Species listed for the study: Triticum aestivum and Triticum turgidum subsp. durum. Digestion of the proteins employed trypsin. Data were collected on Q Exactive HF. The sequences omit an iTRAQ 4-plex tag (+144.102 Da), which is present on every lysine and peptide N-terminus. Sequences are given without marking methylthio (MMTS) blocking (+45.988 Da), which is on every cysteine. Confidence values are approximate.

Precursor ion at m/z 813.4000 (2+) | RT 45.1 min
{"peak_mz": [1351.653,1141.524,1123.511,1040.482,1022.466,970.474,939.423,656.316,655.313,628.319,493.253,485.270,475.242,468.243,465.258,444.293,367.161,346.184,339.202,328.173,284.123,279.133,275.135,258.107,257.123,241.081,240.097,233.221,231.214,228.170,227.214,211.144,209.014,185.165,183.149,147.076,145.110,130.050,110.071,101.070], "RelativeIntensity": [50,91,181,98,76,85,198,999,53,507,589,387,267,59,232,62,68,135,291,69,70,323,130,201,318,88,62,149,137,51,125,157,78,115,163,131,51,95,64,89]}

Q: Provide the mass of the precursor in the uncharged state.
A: 1624.785 Da; that is (m/z − 1.00728) times 2.

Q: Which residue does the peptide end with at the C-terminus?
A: Residue: glutamine (Q).

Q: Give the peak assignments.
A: 147.076 y1, 275.135 y2, 485.270 y4, 970.474 y9, 346.184 b3, 493.253 b4, 656.316 b5, 939.423 b8, 1040.482 b9, 1141.524 b10, 1351.653 b12, 130.050 y1-NH3, 257.123 y2-H2O, 258.107 y2-NH3, 468.243 y4-NH3, 328.173 b3-H2O, 475.242 b4-H2O, 1022.466 b9-H2O, 1123.511 b10-H2O, 465.258 a4, 628.319 a5, 183.149 internal PL-CO, 211.144 internal PL, 284.123 internal PGE, 339.202 internal PLQ, 101.070 imm. Q, 145.110 whole tag

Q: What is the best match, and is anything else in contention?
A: GGSFYPGETTPLQQ, probability 0.99

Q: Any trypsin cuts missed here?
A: No site was missed.

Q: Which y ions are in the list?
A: y1, y2, y4 and y9.

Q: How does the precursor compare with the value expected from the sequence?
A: m/z calculated: 813.4000. Resulting error: 0.0 ppm.

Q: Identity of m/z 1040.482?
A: m/z 1040.482, ion b9, the first 9 residues (GGSFYPGET), charge 1+.